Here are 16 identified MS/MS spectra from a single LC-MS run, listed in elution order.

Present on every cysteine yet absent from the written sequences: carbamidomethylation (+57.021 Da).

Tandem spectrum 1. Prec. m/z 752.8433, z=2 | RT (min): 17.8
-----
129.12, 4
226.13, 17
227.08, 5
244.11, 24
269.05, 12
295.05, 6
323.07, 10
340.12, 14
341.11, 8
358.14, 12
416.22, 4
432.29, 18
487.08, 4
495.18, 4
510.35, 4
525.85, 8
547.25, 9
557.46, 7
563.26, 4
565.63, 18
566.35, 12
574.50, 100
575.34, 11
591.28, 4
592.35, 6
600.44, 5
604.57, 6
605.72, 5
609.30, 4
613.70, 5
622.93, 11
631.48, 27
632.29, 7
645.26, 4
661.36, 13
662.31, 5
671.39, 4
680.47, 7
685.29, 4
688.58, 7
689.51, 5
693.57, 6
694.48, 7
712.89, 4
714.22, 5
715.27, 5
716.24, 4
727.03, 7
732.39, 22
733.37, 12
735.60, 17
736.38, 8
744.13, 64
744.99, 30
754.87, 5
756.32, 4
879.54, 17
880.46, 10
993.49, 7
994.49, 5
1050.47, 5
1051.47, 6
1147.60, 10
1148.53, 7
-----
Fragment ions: 574.50 y10^2+, 744.13 prec-H2O^2+, 631.48 y11^2+, 244.11 b2, 732.39 y6, 432.29 y3, 226.13 b2-H2O, 879.54 y7, 340.12 b3-H2O, 661.36 y5, 733.37 y6 iso1, 358.14 b3, 880.46 y7 iso1, 1147.60 y10, 547.25 y4, 525.85 y9^2+, 1148.53 y10 iso1, 993.49 y8, 1050.47 y9, 662.31 y5 iso1, 994.49 y8 iso1, 609.30 b6-NH3, 495.18 b5-NH3, 129.12 y1-H2O, 756.32 b7-NH3
Rank 1: ENNPGNFANDREK (99%)
Explained intensity: 60%
Observed mass: 1503.672 Da

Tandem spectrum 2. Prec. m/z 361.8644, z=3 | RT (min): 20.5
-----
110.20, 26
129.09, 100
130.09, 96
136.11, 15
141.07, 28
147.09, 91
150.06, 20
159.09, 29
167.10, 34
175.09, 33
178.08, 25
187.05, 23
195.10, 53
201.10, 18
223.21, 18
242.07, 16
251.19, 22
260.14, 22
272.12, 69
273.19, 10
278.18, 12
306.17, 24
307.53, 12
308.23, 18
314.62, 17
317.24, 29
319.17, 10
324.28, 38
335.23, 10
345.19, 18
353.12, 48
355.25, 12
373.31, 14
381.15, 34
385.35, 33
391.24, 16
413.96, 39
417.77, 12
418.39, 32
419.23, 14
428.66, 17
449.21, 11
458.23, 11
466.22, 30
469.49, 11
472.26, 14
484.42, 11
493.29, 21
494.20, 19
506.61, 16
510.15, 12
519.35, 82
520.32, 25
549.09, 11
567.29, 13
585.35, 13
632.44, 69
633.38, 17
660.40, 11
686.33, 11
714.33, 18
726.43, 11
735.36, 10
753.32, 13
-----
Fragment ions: 129.09 b2, 147.09 y1, 519.35 y5, 632.44 y6, 413.96 y8^2+, 385.35 y7^2+, 418.39 y4, 317.24 y3, 110.20 imm H, 520.32 y5 iso1, 260.14 y2 or y5^2+, 633.38 y6 iso1, 469.49 b10^2+ or y9-H2O^2+
Rank 1: AGEGHITTGLK (99%)
Explained intensity: 35%
Observed mass: 1082.571 Da

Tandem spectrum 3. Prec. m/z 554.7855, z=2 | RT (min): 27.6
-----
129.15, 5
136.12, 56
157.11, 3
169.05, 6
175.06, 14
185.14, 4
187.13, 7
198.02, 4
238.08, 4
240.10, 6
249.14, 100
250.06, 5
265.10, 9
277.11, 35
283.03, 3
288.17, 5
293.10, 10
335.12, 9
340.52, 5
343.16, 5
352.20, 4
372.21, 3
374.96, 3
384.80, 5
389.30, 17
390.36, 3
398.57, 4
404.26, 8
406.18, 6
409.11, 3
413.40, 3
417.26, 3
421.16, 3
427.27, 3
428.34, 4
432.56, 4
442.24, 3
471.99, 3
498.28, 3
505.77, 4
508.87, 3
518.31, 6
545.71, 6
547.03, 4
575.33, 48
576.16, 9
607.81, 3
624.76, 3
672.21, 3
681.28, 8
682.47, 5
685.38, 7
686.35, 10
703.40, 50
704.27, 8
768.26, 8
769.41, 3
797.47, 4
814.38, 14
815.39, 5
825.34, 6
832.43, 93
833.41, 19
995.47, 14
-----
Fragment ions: 249.14 a2, 832.43 y7, 136.12 imm Y, 703.40 y6, 575.33 y5, 277.11 b2, 833.41 y7 iso1, 389.30 y3, 995.47 y8, 175.06 y1, 814.38 y7-H2O, 686.35 y6-NH3, 576.16 y5 iso1, 704.27 y6 iso1, 685.38 y6-H2O, 518.31 y4, 406.18 b3, 288.17 y2, 352.20 y6^2+, 498.28 y8^2+, 157.11 y1-H2O, 390.36 y3 iso1, 372.21 y3-NH3
Rank 1: LYEQGETIR (99%)
Explained intensity: 73%
Observed mass: 1107.556 Da

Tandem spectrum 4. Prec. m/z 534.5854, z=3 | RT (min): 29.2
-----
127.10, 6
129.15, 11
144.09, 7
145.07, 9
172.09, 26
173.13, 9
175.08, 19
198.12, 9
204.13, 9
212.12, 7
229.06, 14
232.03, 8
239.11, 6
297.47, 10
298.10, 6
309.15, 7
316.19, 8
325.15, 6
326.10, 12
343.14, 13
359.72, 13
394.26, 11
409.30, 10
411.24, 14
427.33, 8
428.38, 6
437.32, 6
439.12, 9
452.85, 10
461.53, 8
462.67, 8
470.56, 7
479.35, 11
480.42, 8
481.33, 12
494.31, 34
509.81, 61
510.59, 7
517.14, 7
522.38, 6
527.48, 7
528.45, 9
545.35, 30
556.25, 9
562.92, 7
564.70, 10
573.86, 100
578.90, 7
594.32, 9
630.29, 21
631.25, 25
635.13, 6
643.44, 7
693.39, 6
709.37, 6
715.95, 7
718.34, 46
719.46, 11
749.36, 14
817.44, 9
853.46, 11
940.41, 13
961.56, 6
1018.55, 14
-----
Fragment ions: 573.86 y12^2+, 509.81 y10^2+, 718.34 y6, 494.31 y4, 545.35 y11^2+, 172.09 b2, 631.25 y5, 630.29 y13^2+, 175.08 y1, 1018.55 y10, 229.06 b3, 343.14 b4, 359.72 y6^2+, 326.10 b4-NH3, 481.33 y9^2+, 719.46 y6 iso1, 452.85 y8^2+, 409.30 y7^2+, 817.44 y7, 439.12 b5-NH3, 556.25 a7, 316.19 y5^2+, 144.09 a2, 715.95 y15^2+, 212.12 b3-NH3, 437.32 y3, 325.15 b4-H2O, 961.56 y9
Rank 1: NGGNLGAGGSVSHGFDR (99%)
Explained intensity: 64%
Observed mass: 1600.734 Da

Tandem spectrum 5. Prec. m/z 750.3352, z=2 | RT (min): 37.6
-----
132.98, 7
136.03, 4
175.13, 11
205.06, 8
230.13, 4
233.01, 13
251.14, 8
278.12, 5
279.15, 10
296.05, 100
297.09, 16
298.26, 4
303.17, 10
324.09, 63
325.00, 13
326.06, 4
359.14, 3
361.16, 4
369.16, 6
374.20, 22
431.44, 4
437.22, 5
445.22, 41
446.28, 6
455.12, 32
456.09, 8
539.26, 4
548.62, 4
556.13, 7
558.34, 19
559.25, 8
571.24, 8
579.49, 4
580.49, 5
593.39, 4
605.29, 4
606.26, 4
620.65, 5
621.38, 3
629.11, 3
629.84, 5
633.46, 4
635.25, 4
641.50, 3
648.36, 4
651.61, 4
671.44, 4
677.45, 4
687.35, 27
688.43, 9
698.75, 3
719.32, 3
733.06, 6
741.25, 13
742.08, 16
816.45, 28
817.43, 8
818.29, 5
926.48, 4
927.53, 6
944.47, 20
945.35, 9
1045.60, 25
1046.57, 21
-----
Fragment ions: 296.05 a2, 324.09 b2, 445.22 y4, 455.12 b3, 816.45 y7, 687.35 y6, 1045.60 y9, 374.20 y3, 1046.57 y9 iso1, 944.47 y8, 558.34 y5, 742.08 prec-NH3^2+, 741.25 prec-H2O^2+, 175.13 y1, 303.17 y2, 688.43 y6 iso1, 945.35 y8 iso1, 456.09 b3 iso1, 817.43 y7 iso1, 559.25 y5 iso1, 132.98 a1, 556.13 b4, 446.28 y4 iso1, 927.53 y8-NH3, 437.22 b3-H2O, 136.03 imm Y, 926.48 y8-H2O
Rank 1: CYMTQEEIAAQR (99%)
Explained intensity: 73%
Observed mass: 1498.656 Da

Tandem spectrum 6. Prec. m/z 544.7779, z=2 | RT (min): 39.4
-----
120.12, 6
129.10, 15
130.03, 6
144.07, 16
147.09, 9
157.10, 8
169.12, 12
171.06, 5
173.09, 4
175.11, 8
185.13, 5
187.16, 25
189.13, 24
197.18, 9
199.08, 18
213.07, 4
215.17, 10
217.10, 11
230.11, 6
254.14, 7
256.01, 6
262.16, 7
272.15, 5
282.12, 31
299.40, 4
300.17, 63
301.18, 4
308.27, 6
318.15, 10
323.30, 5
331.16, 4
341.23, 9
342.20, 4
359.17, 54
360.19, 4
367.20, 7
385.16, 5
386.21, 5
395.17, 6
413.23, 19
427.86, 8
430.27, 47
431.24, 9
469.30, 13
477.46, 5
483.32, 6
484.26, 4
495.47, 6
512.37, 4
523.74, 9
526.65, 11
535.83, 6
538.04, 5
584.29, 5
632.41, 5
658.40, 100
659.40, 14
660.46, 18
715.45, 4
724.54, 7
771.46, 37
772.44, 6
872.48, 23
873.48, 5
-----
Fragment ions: 658.40 y6, 300.17 b3-H2O, 359.17 y3, 430.27 y4, 771.46 y7, 189.13 a2, 872.48 y8, 413.23 b4-H2O or y4-NH3, 199.08 b2-H2O, 129.10 y1-H2O, 659.40 b6, 217.10 b2, 318.15 b3, 431.24 b4, 147.09 y1, 341.23 y3-H2O, 262.16 y2, 535.83 prec-H2O^2+, 772.44 y7 iso1, 386.21 y7^2+, 873.48 y8 iso1, 360.19 y3 iso1
Rank 1: DTTILDAPDK (99%)
Explained intensity: 60%
Observed mass: 1087.541 Da

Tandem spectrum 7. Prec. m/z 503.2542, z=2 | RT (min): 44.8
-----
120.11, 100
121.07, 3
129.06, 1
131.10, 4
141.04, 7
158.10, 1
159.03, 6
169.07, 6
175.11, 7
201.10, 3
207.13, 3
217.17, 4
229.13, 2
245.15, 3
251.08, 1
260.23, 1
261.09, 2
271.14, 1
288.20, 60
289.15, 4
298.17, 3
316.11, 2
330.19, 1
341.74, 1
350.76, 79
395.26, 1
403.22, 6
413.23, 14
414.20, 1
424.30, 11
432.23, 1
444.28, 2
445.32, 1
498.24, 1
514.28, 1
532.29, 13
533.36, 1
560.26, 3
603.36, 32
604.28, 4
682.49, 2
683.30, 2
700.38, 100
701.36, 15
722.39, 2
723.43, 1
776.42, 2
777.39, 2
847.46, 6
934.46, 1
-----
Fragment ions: 120.11 imm F, 700.38 y6, 350.76 y6^2+, 288.20 y2, 603.36 y5, 701.36 y6 iso1, 532.29 y4, 424.30 y7^2+, 141.04 b2-H2O, 175.11 y1, 159.03 b2, 847.46 y7, 131.10 a2, 604.28 y5 iso1, 683.30 y6-NH3, 533.36 y4 iso1
Rank 1: ASFPAEDLR (99%)
Explained intensity: 84%
Observed mass: 1004.494 Da

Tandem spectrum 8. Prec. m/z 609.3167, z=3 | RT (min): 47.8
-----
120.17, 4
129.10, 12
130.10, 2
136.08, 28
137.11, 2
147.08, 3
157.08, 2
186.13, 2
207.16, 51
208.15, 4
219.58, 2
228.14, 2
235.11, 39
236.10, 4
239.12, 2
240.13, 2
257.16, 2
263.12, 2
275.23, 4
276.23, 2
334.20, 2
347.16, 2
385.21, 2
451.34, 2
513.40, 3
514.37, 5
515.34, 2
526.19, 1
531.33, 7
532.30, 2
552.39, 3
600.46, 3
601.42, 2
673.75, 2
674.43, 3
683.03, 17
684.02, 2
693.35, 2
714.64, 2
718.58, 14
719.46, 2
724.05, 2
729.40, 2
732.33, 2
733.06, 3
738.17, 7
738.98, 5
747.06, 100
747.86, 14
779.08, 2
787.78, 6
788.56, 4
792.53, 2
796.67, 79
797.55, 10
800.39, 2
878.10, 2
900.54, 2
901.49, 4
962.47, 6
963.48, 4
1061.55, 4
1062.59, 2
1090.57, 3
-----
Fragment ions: 747.06 y13^2+, 796.67 y14^2+, 207.16 a2, 235.11 b2, 136.08 imm Y, 683.03 y11^2+, 718.58 y12^2+, 129.10 y1-H2O, 531.33 y4, 120.17 imm F, 275.23 y2, 552.39 y9^2+, 513.40 y4-H2O, 147.08 y1, 800.39 y7, 878.10 y15^2+, 334.20 b3, 532.30 y4 iso1
Rank 1: AYVGAFNFRGPDQQKK (99%)
Explained intensity: 72%
Observed mass: 1824.928 Da

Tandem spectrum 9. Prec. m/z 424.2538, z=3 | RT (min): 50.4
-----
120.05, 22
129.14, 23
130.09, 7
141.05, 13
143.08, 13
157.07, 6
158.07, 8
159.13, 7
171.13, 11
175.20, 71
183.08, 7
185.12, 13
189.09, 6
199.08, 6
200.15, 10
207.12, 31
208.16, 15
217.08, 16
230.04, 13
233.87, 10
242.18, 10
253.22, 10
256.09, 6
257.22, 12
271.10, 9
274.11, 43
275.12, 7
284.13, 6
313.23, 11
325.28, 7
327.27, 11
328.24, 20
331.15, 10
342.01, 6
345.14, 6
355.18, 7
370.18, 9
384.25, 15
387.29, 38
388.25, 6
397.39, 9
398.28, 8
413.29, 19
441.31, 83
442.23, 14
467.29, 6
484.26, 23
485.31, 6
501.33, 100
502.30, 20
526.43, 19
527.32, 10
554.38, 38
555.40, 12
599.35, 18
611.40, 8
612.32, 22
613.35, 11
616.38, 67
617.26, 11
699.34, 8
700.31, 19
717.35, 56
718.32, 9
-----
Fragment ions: 501.33 y4, 441.31 b5, 175.20 y1, 616.38 y5, 717.35 y6, 274.11 y2, 387.29 y3, 554.38 b6, 484.26 y4-NH3, 502.30 y4 iso1, 328.24 b7^2+, 413.29 a5, 599.35 y5-NH3, 384.25 b4, 442.23 b5 iso1, 257.22 y2-NH3, 555.40 b6 iso1, 617.26 y5 iso1, 253.22 b3-H2O, 200.15 b2, 718.32 y6 iso1, 271.10 b3, 158.07 y1-NH3, 183.08 b2-NH3, 485.31 y4-NH3 iso1, 388.25 y3 iso1, 157.07 y1-H2O
Rank 1: KAALGITDNLVR (99%)
Explained intensity: 63%
Observed mass: 1269.740 Da

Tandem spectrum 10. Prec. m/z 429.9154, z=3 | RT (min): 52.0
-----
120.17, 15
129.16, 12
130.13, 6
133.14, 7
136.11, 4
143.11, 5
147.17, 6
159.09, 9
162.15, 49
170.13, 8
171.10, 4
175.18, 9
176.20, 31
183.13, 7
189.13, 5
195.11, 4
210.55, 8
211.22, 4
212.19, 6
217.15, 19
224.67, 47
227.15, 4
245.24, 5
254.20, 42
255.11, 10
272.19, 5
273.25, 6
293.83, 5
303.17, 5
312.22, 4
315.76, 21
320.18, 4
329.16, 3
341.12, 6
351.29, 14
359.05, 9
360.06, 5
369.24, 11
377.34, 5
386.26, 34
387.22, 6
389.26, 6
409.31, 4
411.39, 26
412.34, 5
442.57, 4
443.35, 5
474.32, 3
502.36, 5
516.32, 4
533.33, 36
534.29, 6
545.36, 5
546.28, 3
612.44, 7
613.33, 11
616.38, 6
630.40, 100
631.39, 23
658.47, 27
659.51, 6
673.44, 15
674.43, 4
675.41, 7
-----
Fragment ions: 630.40 y6, 224.67 b4^2+, 254.20 b2, 533.33 y5, 386.26 y4, 176.20 b3^2+, 658.47 b6, 631.39 y6 iso1, 315.76 y6^2+, 120.17 imm F, 351.29 b3, 129.16 a1, 613.33 y6-NH3, 369.24 y4-NH3 or b7-H2O^2+, 175.18 y1, 534.29 y5 iso1, 659.51 b6 iso1, 387.22 y4 iso1, 272.19 y2, 545.36 b5, 312.22 y3-NH3, 516.32 y5-NH3, 329.16 y3
Rank 1: RPPPPLPFGGPR (99%)
Explained intensity: 60%
Observed mass: 1286.724 Da

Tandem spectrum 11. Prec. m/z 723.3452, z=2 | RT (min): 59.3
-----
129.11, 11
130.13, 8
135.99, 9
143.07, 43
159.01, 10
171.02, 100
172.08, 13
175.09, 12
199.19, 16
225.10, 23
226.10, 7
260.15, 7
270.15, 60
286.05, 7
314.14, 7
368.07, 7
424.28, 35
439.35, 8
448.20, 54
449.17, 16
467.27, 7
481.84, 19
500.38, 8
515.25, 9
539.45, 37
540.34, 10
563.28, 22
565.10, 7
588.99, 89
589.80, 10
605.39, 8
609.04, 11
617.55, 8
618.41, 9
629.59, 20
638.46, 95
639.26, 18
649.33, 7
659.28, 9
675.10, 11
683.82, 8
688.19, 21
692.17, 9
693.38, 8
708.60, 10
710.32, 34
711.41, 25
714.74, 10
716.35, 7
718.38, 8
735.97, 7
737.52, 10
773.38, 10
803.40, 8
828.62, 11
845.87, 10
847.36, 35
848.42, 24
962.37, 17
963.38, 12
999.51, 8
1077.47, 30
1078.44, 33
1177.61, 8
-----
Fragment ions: 171.02 b2, 638.46 y10^2+, 588.99 y9^2+, 270.15 b3, 448.20 y3, 143.07 a2, 539.45 y8^2+, 847.36 y6, 424.28 y6^2+, 710.32 y5, 1077.47 y8, 848.42 y6 iso1, 563.28 y4, 481.84 y7^2+, 962.37 y7, 449.17 y3 iso1, 175.09 y1, 963.38 y7 iso1, 159.01 imm W, 718.38 b7-H2O, 467.27 b5-NH3
Rank 1: AVVVDDHFDWSR (99%)
Explained intensity: 62%
Observed mass: 1444.676 Da

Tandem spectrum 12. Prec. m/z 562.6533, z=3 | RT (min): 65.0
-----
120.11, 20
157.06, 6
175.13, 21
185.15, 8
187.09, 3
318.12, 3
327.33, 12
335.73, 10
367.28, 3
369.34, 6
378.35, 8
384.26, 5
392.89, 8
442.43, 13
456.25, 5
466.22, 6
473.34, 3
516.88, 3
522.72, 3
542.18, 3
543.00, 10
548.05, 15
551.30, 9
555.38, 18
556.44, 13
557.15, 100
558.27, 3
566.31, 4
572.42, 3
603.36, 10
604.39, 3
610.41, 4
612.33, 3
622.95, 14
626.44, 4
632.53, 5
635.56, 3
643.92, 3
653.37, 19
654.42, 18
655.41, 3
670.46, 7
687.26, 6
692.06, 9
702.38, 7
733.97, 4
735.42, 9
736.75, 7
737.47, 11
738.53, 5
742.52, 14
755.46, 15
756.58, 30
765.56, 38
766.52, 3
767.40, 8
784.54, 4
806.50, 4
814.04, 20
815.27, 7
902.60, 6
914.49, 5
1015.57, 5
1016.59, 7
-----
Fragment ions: 765.56 y13^2+, 756.58 b13^2+ or y13-H2O^2+, 175.13 y1, 120.11 imm F, 653.37 y5-NH3, 555.38 b5, 755.46 b7, 622.95 y10^2+, 335.73 y5^2+, 692.06 b12^2+, 392.89 y6^2+, 378.35 b7^2+, 767.40 y6-NH3, 670.46 y5, 1016.59 b9, 466.22 y7^2+, 902.60 b8, 1015.57 y8-NH3, 914.49 y7-NH3, 626.44 a6, 784.54 y6, 566.31 y9^2+, 516.88 y8^2+
Rank 1: RGVEIVTFNPLRER (99%)
Explained intensity: 41%
Observed mass: 1684.938 Da

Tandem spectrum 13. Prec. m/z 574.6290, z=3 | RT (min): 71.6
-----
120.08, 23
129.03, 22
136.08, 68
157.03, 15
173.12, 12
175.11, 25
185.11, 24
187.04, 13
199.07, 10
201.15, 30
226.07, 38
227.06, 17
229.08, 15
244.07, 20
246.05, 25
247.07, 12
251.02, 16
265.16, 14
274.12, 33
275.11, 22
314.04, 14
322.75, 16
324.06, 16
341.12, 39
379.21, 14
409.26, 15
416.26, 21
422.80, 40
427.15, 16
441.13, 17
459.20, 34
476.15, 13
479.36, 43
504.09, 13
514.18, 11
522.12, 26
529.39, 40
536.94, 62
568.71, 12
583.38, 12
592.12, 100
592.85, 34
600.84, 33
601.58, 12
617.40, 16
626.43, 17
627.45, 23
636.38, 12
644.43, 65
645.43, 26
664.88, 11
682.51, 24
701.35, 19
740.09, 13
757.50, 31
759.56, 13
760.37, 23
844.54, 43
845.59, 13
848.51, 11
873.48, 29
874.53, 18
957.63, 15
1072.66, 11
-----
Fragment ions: 136.08 imm Y, 644.43 y5, 536.94 y9^2+, 479.36 y8^2+, 844.54 y7, 529.39 y4, 422.80 y7^2+, 341.12 b3-H2O, 226.07 b2-H2O, 600.84 y10^2+, 757.50 y6, 645.43 y5 iso1, 522.12 b4, 175.11 y1, 682.51 y11^2+, 416.26 y3, 244.07 b2, 701.35 b12-H2O^2+, 626.43 y5-H2O, 322.75 y5^2+, 957.63 y8, 379.21 y6^2+, 265.16 y4^2+, 845.59 y7 iso1, 740.09 y12^2+, 568.71 prec-H2O^3+, 1072.66 y9
Rank 1: ENDYQDLSLDIIKR (99%)
Explained intensity: 51%
Observed mass: 1720.865 Da

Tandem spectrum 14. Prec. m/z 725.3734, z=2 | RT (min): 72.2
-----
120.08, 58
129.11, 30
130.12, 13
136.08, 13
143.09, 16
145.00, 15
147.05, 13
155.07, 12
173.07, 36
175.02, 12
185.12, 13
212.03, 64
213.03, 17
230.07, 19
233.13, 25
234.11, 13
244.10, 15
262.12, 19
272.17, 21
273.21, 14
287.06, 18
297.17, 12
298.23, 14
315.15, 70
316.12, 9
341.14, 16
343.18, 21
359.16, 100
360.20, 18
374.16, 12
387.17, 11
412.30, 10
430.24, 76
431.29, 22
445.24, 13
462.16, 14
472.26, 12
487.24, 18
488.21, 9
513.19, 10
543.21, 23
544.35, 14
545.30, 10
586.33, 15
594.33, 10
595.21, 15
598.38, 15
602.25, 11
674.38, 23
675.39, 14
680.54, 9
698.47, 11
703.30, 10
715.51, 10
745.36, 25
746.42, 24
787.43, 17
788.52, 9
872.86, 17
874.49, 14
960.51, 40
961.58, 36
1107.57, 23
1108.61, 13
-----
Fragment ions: 359.16 y3, 430.24 y4, 315.15 a4, 212.03 b3-H2O, 120.08 imm F, 960.51 y9, 173.07 b2, 129.11 y1-H2O, 745.36 y7, 543.21 y5, 674.38 y6, 1107.57 y10, 431.29 y4 iso1, 343.18 b4, 262.12 y2, 230.07 b3, 360.20 y3 iso1, 341.14 y3-H2O, 244.10 y2-H2O, 145.00 a2, 462.16 a5, 1108.61 y10 iso1, 147.05 y1, 155.07 b2-H2O, 472.26 b5-H2O
Rank 1: ATGLFSQAMIAPDK (99%)
Explained intensity: 58%
Observed mass: 1448.732 Da

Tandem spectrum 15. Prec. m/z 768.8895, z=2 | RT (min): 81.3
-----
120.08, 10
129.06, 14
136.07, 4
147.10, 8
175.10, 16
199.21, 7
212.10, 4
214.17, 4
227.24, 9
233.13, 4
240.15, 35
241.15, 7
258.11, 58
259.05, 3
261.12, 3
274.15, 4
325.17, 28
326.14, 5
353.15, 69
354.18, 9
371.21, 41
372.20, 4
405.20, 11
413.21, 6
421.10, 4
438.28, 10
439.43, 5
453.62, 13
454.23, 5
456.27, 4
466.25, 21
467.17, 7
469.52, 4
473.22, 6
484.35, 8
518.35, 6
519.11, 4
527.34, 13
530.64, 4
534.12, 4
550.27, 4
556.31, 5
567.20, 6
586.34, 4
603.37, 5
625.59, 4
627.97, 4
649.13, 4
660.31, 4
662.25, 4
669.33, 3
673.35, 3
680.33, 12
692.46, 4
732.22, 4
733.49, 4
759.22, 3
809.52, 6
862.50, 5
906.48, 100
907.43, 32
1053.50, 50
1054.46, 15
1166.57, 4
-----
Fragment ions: 906.48 y7, 353.15 b3-H2O, 258.11 b2, 1053.50 y8, 371.21 b3, 240.15 b2-H2O, 907.43 y7 iso1, 466.25 b4-H2O, 175.10 y1, 1054.46 y8 iso1, 527.34 y8^2+, 453.62 y7^2+, 680.33 y5, 405.20 y6^2+, 120.08 imm F, 484.35 b4, 567.20 y4, 809.52 y6, 603.37 a5, 136.07 imm Y, 372.20 b3 iso1, 662.25 y5-H2O, 1166.57 y9, 550.27 y4-NH3, 456.27 a4
Rank 1: EQIIFPEINYDR (99%)
Explained intensity: 71%
Observed mass: 1535.764 Da

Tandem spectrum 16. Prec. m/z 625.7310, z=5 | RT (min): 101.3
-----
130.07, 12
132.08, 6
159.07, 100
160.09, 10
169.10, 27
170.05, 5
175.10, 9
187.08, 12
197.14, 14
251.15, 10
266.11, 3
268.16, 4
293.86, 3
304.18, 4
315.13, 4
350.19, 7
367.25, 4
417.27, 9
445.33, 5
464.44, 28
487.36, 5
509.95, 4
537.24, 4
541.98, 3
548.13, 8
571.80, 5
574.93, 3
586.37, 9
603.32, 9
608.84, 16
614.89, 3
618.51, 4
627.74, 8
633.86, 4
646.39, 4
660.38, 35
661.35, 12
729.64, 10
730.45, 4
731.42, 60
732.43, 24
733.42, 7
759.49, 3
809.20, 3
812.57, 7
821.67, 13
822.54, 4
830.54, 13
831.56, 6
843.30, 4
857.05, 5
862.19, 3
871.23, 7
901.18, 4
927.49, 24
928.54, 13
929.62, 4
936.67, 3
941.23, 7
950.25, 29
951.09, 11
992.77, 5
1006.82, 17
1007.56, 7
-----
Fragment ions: 159.07 imm W, 731.42 y6, 660.38 y5, 950.25 b18^2+, 464.44 y8^2+, 927.49 y8, 732.43 y6 iso1, 1006.82 b19^2+, 928.54 y8 iso1, 830.54 y7, 821.67 b15^2+, 661.35 y5 iso1, 729.64 b13^2+, 251.15 b2, 603.32 y4, 417.27 y3, 586.37 b5, 175.10 y1, 350.19 b3, 831.56 y7 iso1, 445.33 b8^2+, 487.36 b4, 304.18 y2
Rank 1: LHVHVSTDEDKPVPSVTGLWPVAGWLER (99%)
Explained intensity: 64%
Observed mass: 3123.619 Da

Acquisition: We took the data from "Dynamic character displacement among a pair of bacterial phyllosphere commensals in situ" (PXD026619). The study's record names Rhizobium sp. Leaf68 and Sphingomonas sp. Leaf257. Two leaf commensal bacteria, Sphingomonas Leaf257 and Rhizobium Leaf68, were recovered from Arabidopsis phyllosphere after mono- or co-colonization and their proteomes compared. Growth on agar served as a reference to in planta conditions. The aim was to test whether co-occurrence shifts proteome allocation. Proteolysis: trypsin. Recorded with HCD fragmentation (instrument: Orbitrap Fusion). Fragments were measured at unit resolution, so match them within 0.5 m/z.